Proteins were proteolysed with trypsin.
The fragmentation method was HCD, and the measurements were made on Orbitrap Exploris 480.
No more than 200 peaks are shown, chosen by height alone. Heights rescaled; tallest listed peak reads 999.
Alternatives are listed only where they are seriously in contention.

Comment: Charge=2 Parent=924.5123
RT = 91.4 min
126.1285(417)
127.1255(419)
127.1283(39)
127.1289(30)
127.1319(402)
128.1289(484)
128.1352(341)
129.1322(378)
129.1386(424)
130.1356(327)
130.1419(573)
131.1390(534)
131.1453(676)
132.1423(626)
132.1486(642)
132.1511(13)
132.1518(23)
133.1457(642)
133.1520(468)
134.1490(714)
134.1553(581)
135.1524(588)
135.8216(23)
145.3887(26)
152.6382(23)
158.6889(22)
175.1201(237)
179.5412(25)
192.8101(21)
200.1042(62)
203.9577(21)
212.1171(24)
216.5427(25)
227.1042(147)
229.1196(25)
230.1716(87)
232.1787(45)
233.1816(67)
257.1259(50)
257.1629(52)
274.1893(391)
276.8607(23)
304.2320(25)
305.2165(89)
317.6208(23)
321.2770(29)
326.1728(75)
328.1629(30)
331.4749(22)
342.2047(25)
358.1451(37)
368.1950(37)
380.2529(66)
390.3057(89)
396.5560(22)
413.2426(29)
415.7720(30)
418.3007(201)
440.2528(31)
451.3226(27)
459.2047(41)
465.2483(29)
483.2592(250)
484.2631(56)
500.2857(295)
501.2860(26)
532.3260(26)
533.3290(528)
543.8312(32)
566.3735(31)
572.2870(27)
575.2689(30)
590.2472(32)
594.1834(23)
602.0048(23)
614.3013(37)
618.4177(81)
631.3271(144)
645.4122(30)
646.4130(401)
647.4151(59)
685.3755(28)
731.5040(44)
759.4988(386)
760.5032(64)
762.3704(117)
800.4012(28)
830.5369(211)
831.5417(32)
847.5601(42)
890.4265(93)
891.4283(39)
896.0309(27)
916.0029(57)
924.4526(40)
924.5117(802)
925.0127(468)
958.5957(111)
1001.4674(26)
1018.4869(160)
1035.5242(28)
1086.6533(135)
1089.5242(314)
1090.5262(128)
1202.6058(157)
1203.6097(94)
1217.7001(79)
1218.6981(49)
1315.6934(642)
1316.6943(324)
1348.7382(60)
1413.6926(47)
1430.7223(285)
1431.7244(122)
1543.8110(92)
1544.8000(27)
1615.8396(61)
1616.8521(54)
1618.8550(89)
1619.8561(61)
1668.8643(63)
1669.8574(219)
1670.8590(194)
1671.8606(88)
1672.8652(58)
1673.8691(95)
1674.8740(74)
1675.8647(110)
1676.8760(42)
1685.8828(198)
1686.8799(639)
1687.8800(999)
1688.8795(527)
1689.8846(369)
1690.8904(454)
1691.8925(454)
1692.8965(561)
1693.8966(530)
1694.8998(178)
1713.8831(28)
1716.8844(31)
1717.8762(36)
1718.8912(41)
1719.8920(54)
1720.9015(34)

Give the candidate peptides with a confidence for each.
(tmtpro)-LDLIAQQMMPEVR
Estimated probability: 99%

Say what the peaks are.
126.13 = tag reporter | 127.13 = tag reporter | 127.13 = tag reporter | 127.13 = tag reporter | 127.13 = tag reporter | 128.13 = tag reporter | 128.14 = tag reporter | 129.13 = tag reporter | 129.14 = tag reporter | 130.14 = tag reporter | 130.14 = tag reporter | 131.14 = tag reporter | 131.15 = tag reporter | 132.14 = tag reporter | 132.15 = tag reporter | 132.15 = tag reporter | 132.15 = tag reporter | 133.15 = tag reporter | 133.15 = tag reporter | 134.15 = tag reporter | 134.16 = tag reporter | 135.15 = tag reporter | 175.12 = y1 | 200.10 = int. AQ | 227.10 = int. PE | 229.12 = int. DL | 257.13 = int. QQ | 257.16 = y2-NH3 | 274.19 = y2 | 305.22 = cleaved tag | 326.17 = int. PEV | 328.16 = int. AQQ | 342.20 = int. DLI | 358.15 = int. MPE | 390.31 = a1 | 413.24 = int. DLIA | 418.30 = b1 | 459.20 = int. AQQM | 483.26 = y4-NH3 | 484.26 = y4-NH3 iso1 | 500.29 = y4 | 501.29 = y4 iso1 | 533.33 = b2 | 614.30 = y5-NH3 | 618.42 = a3 | 631.33 = y5 | 646.41 = b3 | 647.42 = b3 iso1 | 731.50 = a4 | 759.50 = b4 | 760.50 = b4 iso1 | 762.37 = y6 | 830.54 = b5 | 831.54 = b5 iso1 | 890.43 = y7 | 891.43 = y7 iso1 | 916.00 = precursor-NH3++ | 924.51 = precursor++ | 925.01 = precursor++ iso1 | 958.60 = b6 | 1001.47 = y8-NH3 | 1018.49 = y8 | 1086.65 = b7 | 1089.52 = y9 | 1090.53 = y9 iso1 | 1202.61 = y10 | 1203.61 = y10 iso1 | 1217.70 = b8 | 1218.70 = b8 iso1 | 1315.69 = y11 | 1316.69 = y11 iso1 | 1348.74 = b9 | 1413.69 = y12-NH3 | 1430.72 = y12 | 1431.72 = y12 iso1

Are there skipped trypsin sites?
The peptide contains none.

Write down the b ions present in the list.
b1, b2, b3, b4, b5, b6, b7, b8 and b9.

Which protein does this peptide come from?
V-type proton ATPase subunit E 1 (Atp6v1e1, P50518), residues 200 to 212.

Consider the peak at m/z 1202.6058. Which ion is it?
The annotation at m/z 1202.6058 is y10, which stands for the last 10 residues (IAQQMMPEVR), charge 1+.